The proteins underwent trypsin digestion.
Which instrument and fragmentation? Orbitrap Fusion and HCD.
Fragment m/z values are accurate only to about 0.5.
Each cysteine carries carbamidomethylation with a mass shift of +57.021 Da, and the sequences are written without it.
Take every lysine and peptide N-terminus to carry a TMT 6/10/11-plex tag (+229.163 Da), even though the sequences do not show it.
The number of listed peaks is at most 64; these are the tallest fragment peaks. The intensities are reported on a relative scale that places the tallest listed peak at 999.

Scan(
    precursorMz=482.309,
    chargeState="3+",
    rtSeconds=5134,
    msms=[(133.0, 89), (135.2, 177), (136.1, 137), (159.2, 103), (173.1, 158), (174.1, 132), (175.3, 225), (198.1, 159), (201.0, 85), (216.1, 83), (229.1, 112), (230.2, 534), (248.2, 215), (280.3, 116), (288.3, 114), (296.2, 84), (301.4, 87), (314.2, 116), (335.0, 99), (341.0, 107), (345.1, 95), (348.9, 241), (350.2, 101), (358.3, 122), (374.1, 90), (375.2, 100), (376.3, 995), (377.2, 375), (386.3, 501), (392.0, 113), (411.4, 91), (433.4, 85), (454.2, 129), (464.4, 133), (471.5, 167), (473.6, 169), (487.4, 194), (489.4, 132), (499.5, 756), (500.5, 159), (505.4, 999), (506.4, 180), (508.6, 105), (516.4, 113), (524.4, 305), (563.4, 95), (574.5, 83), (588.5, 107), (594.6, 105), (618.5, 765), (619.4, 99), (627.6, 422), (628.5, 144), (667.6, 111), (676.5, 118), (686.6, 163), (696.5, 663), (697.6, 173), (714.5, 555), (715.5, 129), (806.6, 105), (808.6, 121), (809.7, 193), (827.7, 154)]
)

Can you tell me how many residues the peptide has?
The peptide is 9 residues long.

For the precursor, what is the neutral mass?
M = (m/z − 1.00728) × 3 = 1443.905 Da.

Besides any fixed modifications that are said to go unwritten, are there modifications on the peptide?
None to report.

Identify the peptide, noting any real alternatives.
GVLQSLIEK
Confidence in the match: very high

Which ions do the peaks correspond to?
y1 (376.3), b2 (386.3), a3 (471.5), y2-H2O (487.4), b3 (499.5), b3 iso1 (500.5), y2 (505.4), y2 iso1 (506.4), y3 (618.5), y3 iso1 (619.4), b4 (627.6), b4 iso1 (628.5), b5-H2O (696.5), b5-H2O iso1 (697.6), b5 (714.5), b5 iso1 (715.5), b6 (827.7)